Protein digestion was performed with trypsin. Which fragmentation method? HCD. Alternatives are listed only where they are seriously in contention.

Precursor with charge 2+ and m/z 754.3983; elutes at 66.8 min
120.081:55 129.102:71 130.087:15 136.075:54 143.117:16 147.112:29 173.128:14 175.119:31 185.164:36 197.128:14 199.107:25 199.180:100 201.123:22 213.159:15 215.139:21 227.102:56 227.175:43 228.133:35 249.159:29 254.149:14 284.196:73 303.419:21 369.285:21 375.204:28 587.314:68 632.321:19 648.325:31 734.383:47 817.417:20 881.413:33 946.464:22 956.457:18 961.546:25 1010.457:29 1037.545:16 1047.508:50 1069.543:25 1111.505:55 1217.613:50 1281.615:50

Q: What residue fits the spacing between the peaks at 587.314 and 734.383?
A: A residue mass of 147.068, that of phenylalanine (F), matches the observed gap of 147.069.

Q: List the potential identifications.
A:
  LIGLTEM[Oxidation]FPESVR, near certain, 99%

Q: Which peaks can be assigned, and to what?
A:
120.08	Imm-F
175.12	y1
197.13	internal LT-H2O
199.11	internal PE-CO
199.18	a2
215.14	internal LT
227.10	internal PE
227.18	b2
284.20	b3
587.31	y5
734.38	y6
817.42	y7-CH4SO
881.41	y7
946.46	y8-CH4SO
1010.46	y8
1047.51	y9-CH4SO
1111.51	y9
1217.61	y11-CH4SO
1281.62	y11

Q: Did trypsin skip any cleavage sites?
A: None were missed.

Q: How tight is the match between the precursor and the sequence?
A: Computed m/z 754.3949, giving +4.5 ppm error.

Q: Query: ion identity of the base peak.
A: What appears at m/z 199.180 is a2, namely the first 2 residues (LI), charge 1+, minus CO.

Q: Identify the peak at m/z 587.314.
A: The ion observed at m/z 587.314 is y5. It represents the last 5 residues (PESVR), charge 1+.